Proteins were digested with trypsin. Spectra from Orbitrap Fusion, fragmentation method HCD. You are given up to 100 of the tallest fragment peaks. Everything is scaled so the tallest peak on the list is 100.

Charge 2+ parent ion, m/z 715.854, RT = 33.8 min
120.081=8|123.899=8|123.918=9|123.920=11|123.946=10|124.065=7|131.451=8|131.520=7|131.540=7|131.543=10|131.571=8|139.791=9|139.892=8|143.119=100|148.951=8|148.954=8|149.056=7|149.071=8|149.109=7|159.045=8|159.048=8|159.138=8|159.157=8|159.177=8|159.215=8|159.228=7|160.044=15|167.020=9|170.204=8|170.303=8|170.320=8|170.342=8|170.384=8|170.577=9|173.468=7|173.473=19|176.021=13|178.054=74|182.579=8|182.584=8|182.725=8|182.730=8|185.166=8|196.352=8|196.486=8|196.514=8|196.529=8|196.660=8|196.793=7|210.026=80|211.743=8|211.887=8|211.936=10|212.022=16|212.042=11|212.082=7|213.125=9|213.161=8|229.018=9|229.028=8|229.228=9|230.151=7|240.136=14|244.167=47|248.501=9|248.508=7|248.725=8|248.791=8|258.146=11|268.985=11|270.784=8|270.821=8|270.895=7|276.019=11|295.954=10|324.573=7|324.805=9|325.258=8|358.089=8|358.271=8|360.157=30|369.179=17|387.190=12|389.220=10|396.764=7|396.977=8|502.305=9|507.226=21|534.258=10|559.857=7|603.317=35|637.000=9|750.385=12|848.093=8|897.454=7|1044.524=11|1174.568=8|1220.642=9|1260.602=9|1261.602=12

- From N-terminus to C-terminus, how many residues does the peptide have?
  Peptide length = 11 residues.

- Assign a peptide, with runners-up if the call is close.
  #1 (cam)-ISEFFFPFDPK - 0.85

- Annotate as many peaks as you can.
  immonium F (120.081); a1 (143.119); a2 (230.151); b2-H2O (240.136); y2 (244.167); b2 (258.146); internal PFD (360.157); b3-H2O (369.179); b3 (387.190); internal FPFD (507.226); b4 (534.258); y5 (603.317); y6 (750.385); y7 (897.454); y8 (1044.524); y10 (1260.602); y10 iso1 (1261.602)

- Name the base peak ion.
  At m/z 143.119: a1, corresponding to the first residue (I), charge 1+, minus CO.

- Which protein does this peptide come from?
  Putative (Monoheme) protein (KsCSTR_07950, A0A6G7GLE7, Kuenenia stuttgartiensis), residues 87 to 97 (not unique: other genes encoding it, 2).